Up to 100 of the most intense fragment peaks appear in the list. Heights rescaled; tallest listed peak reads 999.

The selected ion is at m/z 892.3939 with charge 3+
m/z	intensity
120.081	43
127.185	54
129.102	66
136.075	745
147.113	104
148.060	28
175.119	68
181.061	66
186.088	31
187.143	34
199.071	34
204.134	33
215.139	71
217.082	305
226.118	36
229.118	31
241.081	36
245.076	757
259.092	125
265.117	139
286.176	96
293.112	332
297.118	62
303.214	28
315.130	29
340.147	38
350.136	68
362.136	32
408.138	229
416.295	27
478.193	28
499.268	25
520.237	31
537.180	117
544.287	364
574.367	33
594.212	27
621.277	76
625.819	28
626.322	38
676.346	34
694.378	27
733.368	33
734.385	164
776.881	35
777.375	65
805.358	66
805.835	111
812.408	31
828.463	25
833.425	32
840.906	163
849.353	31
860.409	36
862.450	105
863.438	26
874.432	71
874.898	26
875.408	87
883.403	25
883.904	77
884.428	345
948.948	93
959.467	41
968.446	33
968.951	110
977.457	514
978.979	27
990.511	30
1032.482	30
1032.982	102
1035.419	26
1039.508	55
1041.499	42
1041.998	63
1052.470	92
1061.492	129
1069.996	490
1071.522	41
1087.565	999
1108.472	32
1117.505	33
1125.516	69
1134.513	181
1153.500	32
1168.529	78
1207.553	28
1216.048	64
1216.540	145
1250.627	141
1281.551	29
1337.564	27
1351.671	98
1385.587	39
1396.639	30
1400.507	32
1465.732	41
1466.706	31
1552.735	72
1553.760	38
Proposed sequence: DEYEGQGESGASNTYPQQC(cam)SALRK
ID confidence: secure, 99%
Modifications: carbamidomethylation on C19; Calculated mass: 2674.1565 Da; Intensity explained: 78%; Bonds covered: 21 of 23; Specificity: one end was not made by the enzyme
Fragment ions:
1087.565 y9
245.076 b2
136.075 Y immonium
977.457 y18++
1069.996 y20++
544.287 y9++
884.428 y16++
293.112 internal-EY
217.082 a2
408.138 b3
1134.513 y21++
734.385 y6
840.906 y15++
1216.540 y22++ isotope
1250.627 y10
265.117 internal-TY
1061.492 y20-NH3++
537.180 b4
968.951 y18-NH3++
862.450 y7
147.113 y1
1032.982 y19-NH3++
1351.671 y11
948.948 y17++
875.408 y16-H2O++
1552.735 y13
1125.516 y21-H2O++
350.136 internal-YEG
129.102 y1-H2O
1216.048 y22++
1041.998 y19++ isotope
297.118 internal-EGQ-H2O
1041.499 y19++
1465.732 y12
626.322 y10++ isotope
226.118 internal-PQ
776.881 y13++
676.346 y11++
574.367 y5
968.446 y18-H2O++
733.368 y12++
812.408 y14++
186.088 internal-GQ
1032.482 y19-H2O++
990.511 y8
315.130 internal-EGQ
478.193 internal-YEGQ
1207.553 y22-NH3++
303.214 y2
625.819 y10++
416.295 y3
594.212 b5

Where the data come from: Digestion enzyme: trypsin. MS2 fragmentation method: HCD.